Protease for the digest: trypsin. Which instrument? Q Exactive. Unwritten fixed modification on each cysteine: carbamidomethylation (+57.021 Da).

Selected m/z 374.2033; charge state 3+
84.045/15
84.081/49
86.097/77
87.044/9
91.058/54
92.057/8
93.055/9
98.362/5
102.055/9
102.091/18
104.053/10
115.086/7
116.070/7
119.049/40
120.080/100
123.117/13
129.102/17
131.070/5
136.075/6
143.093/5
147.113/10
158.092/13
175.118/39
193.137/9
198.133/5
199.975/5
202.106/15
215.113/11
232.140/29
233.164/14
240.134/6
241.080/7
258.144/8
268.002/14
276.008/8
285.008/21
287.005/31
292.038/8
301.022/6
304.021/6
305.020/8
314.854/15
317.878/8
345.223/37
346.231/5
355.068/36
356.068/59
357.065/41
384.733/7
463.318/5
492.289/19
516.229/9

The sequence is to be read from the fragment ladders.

The 3+ precursor at m/z 374.2033 corresponds to a neutral mass of 1119.588 Da.

y ladder, read from the C-terminal end, beginning with water plus a proton (19.018):
y1 175.118: +156.100 = R
y2 232.140: +57.022 = G
y3 345.223: +113.083 = L/I
y4 492.289: +147.066 = F
Difference between MH+ and the last y ion: 628.31 = an unread stretch

b ions, from the N-terminus, starting at a proton (1.007):
b2 258.144: +257.137 = a gap that fits E + K, or R + T (order open)
b4 516.229: +258.085 = a gap consistent with E + E

Between the cleavages of b 516.229 and y 492.289, by the precursor mass: 113.08 = L/I

These steps get as far as [gap 257.137][gap 258.085]LFLGR, leaving the gaps open. Leu and Ile weigh the same, so both are written L.

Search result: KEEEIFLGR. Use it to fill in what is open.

257.137: KE, 257.138 by calculation
258.085: EE, 258.085 by calculation
The whole peptide comes to 1119.592 Da, against 1119.588 measured.

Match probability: 99%
Peak annotations: 84.045 -> imm(E-H2O), 84.081 -> imm(K-NH3), 86.097 -> imm(L/I), 102.055 -> imm(E), 120.080 -> imm(F), 158.092 -> y1-NH3, 175.118 -> y1, 215.113 -> y2-NH3, 232.140 -> y2, 240.134 -> b2-H2O, 258.144 -> b2, 345.223 -> y3, 492.289 -> y4, 516.229 -> b4